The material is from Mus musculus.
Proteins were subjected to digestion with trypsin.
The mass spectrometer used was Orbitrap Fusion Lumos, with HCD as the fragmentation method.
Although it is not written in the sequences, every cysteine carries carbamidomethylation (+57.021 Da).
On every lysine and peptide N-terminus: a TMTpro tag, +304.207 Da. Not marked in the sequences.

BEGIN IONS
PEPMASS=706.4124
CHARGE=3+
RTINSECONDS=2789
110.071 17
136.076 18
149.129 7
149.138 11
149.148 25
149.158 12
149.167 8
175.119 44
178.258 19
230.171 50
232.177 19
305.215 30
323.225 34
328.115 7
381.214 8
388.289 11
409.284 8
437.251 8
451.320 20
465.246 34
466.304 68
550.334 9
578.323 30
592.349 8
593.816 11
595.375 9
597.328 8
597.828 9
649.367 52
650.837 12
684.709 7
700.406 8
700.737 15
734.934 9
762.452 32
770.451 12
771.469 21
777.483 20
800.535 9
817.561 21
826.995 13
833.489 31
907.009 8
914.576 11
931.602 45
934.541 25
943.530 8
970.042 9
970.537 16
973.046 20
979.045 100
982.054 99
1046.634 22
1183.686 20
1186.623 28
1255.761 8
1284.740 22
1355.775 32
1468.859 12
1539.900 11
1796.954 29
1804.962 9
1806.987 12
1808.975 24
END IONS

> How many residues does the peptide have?
Residues: 13.

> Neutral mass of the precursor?
The expression (m/z − 1.00728) × 3 evaluates to 2116.215 Da.

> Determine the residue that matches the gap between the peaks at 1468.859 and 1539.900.
The spacing comes out at 71.041. That corresponds to alanine (A), residue mass 71.037.

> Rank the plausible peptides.
- CLALATHDNPLKR, probability 0.99

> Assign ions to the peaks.
H immonium = 110.07 | y1 = 175.12 | tag ion = 305.22 | y4++ = 409.28 | a1 = 437.25 | b1 = 465.25 | y5++ = 466.30 | a2 = 550.33 | y7++ = 592.35 | b8++ = 593.82 | b3 = 649.37 | b9++ = 650.84 | prec-H2O+++ = 700.41 | prec-NH3+++ = 700.74 | y10++ = 734.93 | b4 = 762.45 | y11++ = 770.45 | y4-NH3 = 800.54 | y4 = 817.56 | y12++ = 827.00 | b5 = 833.49 | y5-NH3 = 914.58 | y5 = 931.60 | b6 = 934.54 | y6 = 1046.63 | y7 = 1183.69 | b8 = 1186.62 | y8 = 1284.74 | y9 = 1355.78 | y10 = 1468.86 | y11 = 1539.90

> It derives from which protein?
Sarcoplasmic/endoplasmic reticulum calcium ATPase 2 (Atp2a2, O55143), residues 560 to 572.

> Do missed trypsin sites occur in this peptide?
The enzyme failed to cut after K12, giving a count of 1.

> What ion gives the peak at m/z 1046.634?
The signal at m/z 1046.634 is annotated y6: the last 6 residues (DNPLKR), charge 1+.